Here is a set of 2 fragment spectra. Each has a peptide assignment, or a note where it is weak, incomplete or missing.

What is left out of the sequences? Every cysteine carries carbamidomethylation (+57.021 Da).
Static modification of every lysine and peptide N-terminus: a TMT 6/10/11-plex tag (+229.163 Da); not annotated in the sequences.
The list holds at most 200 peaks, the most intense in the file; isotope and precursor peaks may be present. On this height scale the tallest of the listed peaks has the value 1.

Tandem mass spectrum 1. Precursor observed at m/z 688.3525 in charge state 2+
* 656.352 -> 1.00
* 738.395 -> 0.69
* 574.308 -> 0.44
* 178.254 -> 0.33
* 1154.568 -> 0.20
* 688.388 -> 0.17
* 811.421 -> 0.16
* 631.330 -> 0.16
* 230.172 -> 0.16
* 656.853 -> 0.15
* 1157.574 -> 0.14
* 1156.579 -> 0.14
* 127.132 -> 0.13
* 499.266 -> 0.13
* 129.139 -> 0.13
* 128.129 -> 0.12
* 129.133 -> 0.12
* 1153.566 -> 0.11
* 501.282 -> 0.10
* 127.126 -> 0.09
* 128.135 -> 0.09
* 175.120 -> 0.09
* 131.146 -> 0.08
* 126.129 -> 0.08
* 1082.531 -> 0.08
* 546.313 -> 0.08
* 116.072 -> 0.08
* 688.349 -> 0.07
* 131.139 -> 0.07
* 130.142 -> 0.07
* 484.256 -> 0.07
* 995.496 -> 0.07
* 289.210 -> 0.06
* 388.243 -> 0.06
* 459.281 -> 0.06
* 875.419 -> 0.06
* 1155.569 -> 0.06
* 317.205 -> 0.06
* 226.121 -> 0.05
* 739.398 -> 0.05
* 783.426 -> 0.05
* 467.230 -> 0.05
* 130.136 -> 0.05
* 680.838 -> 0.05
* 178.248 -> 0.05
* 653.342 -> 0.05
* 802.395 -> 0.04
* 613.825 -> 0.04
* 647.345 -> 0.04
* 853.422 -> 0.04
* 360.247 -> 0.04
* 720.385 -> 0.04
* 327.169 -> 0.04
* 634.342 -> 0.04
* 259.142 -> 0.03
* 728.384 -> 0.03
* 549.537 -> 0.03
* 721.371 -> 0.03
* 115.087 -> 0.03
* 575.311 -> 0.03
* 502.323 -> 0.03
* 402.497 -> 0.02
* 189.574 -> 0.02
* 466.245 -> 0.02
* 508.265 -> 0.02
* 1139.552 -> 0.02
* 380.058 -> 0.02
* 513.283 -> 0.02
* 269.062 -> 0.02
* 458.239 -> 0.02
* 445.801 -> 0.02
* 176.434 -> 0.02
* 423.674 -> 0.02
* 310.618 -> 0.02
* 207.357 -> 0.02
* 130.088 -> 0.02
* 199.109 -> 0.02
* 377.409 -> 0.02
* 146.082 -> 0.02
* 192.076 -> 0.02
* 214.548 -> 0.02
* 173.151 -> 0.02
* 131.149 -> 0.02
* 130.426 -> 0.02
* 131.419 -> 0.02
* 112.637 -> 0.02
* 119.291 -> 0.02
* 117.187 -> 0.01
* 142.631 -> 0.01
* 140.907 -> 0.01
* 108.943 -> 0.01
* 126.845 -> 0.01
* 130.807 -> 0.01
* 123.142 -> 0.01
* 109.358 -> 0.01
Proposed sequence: SAADGPM[Oxidation]PQTR
Match confidence: firm
Modified residues: oxidation on M7; Theoretical neutral mass: 1374.6765 Da; Cleavages seen: 8 of 10; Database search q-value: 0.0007; Measured neutral mass: 1374.690 Da; Order not shown by the fragments: P8-T10
Peak identities: 126.129 -> reporter, 127.126 -> reporter, 127.132 -> reporter, 128.129 -> reporter, 128.135 -> reporter, 129.133 -> reporter, 129.139 -> reporter, 130.136 -> reporter, 130.142 -> reporter, 131.139 -> reporter, 131.146 -> reporter, 131.149 -> reporter, 175.120 -> y_1, 230.172 -> whole tag, 259.142 -> y_2-NH3, 289.210 -> a_1, 317.205 -> b_1, 327.169 -> int PQT, 360.247 -> a_2, 388.243 -> b_2, 459.281 -> b_3, 484.256 -> y_4-NH3, 501.282 -> y_4, 546.313 -> a_4, 574.308 -> b_4, 575.311 -> b_4 M+1, 631.330 -> b_5, 656.352 -> prec-CH4SO++, 656.853 -> prec-CH4SO++ M+1, 688.349 -> prec++, 728.384 -> b_6, 738.395 -> y_7-CH4SO, 739.398 -> y_7-CH4SO M+1, 802.395 -> y_7, 811.421 -> b_7-CH4SO, 853.422 -> y_8-CH4SO, 875.419 -> b_7, 995.496 -> y_10-CH4SO, 1082.531 -> b_9-H2O

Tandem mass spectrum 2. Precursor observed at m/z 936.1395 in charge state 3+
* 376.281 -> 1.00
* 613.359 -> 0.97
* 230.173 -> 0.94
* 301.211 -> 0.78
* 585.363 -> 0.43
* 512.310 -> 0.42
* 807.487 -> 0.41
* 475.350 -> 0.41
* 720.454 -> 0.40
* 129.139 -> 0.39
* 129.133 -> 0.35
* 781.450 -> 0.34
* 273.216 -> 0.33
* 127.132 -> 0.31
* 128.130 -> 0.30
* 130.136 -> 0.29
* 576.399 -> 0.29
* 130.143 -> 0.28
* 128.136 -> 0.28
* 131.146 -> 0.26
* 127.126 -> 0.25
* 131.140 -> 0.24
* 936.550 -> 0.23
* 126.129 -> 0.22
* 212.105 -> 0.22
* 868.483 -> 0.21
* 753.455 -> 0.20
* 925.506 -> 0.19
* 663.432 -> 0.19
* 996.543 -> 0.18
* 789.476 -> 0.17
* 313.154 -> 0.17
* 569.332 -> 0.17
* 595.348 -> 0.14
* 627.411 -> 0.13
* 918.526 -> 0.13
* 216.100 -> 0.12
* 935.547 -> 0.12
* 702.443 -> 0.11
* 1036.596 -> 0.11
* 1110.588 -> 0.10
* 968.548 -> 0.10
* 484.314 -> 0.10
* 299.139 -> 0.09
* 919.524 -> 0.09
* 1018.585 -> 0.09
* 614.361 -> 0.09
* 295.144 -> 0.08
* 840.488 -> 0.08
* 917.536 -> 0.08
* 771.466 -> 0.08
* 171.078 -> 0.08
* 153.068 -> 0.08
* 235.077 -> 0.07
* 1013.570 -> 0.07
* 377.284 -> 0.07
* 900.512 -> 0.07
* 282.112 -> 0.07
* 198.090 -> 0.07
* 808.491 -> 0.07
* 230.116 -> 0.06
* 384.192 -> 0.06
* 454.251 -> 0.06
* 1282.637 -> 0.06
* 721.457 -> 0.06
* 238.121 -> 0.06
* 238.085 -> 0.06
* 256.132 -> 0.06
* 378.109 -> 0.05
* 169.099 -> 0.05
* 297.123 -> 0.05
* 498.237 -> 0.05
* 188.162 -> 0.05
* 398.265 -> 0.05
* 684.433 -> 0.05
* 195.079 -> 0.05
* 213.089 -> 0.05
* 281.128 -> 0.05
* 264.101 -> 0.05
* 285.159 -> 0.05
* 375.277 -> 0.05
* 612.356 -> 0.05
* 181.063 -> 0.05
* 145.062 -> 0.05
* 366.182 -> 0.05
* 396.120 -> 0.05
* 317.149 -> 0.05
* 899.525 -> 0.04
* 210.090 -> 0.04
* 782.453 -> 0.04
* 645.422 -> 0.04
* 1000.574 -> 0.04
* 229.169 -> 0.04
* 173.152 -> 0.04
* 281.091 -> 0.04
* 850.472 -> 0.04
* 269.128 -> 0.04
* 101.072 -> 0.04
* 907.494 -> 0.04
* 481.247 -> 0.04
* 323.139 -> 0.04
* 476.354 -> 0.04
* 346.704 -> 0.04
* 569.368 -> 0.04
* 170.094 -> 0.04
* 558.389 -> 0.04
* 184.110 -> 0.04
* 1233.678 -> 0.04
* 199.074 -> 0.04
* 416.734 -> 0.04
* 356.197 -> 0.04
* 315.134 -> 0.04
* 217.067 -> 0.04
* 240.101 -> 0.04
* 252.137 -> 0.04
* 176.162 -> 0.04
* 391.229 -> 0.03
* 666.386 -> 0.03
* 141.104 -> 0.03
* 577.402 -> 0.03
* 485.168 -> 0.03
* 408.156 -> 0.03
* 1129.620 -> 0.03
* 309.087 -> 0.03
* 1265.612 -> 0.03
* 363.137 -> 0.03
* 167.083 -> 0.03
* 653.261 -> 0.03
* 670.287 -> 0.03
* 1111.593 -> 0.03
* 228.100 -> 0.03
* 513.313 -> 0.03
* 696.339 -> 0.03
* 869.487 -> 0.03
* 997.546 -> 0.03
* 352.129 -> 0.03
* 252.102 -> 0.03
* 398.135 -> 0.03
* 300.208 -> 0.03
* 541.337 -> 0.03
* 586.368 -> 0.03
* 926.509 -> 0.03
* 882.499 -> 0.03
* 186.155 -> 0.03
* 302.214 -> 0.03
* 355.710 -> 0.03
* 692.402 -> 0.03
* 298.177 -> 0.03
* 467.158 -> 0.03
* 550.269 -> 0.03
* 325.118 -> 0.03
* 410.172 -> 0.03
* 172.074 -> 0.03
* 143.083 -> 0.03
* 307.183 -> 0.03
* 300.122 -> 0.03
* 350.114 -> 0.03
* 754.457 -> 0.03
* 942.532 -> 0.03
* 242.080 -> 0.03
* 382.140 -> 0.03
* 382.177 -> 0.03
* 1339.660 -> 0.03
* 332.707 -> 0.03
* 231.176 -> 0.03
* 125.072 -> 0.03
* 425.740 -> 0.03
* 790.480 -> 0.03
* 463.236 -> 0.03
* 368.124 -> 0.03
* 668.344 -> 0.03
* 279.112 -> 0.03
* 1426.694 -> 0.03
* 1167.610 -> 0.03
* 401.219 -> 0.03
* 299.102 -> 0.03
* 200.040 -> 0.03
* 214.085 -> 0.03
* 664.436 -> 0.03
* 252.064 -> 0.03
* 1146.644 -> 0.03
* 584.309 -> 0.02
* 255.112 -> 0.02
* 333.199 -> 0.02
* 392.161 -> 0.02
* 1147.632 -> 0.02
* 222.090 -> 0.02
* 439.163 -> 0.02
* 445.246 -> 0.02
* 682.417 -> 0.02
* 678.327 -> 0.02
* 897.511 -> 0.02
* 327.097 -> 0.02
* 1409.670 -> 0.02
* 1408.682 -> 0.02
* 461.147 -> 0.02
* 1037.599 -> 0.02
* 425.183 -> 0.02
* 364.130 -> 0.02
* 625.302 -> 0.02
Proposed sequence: unassigned
Measured neutral mass: 2805.397 Da

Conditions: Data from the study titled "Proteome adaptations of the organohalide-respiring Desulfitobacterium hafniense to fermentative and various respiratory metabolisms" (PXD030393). The sample analysed here came from Desulfitobacterium hafniense DCB-2. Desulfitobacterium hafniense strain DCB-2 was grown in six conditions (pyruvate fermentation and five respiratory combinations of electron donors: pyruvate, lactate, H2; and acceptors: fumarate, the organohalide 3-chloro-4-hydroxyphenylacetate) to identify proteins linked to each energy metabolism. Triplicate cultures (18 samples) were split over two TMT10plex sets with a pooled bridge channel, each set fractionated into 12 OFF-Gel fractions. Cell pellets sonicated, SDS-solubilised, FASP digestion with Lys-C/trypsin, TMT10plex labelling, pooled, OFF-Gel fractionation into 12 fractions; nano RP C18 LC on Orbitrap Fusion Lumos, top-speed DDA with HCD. Conditions of this sample: strain: DCB-2; material: cells; extract: OFF-Gel peptide fraction; fraction: 06. Digestion was done with trypsin. The spectra come from Orbitrap Fusion Lumos, and fragmentation was by HCD.